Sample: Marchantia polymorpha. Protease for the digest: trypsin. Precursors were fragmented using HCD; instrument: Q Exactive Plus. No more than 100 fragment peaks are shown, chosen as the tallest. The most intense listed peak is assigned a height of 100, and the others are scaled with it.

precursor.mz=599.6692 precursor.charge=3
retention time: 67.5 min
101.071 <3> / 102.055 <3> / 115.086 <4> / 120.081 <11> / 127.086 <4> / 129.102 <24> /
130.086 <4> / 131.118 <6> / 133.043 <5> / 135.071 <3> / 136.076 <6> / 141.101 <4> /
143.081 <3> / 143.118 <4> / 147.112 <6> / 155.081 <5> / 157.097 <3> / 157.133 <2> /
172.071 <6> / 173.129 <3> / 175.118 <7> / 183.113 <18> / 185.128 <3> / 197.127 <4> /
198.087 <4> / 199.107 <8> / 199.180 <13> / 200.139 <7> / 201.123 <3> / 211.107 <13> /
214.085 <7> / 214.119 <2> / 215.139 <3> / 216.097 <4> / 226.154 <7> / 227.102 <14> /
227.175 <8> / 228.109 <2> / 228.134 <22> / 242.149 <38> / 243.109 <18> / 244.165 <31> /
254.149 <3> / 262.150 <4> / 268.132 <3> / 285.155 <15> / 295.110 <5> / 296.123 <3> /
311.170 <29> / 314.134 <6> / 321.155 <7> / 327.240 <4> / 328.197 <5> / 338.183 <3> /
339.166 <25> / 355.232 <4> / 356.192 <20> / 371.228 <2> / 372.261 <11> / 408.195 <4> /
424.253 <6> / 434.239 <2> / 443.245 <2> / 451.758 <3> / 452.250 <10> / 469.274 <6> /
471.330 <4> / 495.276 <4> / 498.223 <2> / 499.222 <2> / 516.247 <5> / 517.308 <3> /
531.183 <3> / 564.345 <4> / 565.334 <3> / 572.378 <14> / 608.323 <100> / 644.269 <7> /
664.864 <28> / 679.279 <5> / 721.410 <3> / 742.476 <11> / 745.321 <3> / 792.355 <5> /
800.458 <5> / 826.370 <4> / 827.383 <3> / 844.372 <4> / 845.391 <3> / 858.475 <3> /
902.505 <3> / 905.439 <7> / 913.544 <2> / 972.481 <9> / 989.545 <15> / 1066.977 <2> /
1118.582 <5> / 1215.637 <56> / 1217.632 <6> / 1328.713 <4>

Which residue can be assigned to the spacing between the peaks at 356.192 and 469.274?
The step is 113.082; leucine or isoleucine (L/I) has residue mass 113.084 and matches it.

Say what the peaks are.
E immonium 102.055
y1-H2O 129.102
y1-NH3 130.086
C(cam) immonium 133.043
y1 147.112
AI-CO internal 157.133
NG internal 172.071
TV-CO internal 173.129
TV-H2O internal 183.113
AI internal 185.128
IT-H2O internal 197.127
PE-CO internal 199.107
II-CO internal 199.180
a2 200.139
TV internal 201.123
b2-NH3 211.107
IT internal 215.139
y2-H2O 226.154
PE internal 227.102
II internal 227.175
b2 228.134
GAI internal 242.149
NGA internal 243.109
y2 244.165
b3-NH3 268.132
b3 285.155
PES-H2O internal 296.123
PES internal 314.134
a4 328.197
b4-H2O 338.183
b4-NH3 339.166
y3-NH3 355.232
b4 356.192
GITV internal 371.228
y3 372.261
y8-NH3(2+) 443.245
y8(2+) 451.758
b5-NH3 452.250
b5 469.274
y4 471.330
y9(2+) 495.276
PESC[+57.0215]G internal 531.183
b6-H2O 564.345
b6-NH3 565.334
y5 572.378
y11(2+) 608.323
PESC[+57.0215]GI internal 644.269
y12(2+) 664.864
y13(2+) 721.410
y7 742.476
y8 902.505
y9 989.545
y10 1118.582
y11 1215.637
y12 1328.713

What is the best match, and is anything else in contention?
LNGAIIPESC[+57.0215]GITVKPK - 99%

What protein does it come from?
Calcyclin-binding protein (AXG93_1593s1530, A0A176WMU5), residues 223 to 239 (not unique: other genes encoding it, 1).

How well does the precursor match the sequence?
The m/z should be 599.6695 in theory, so the error is -0.5 ppm.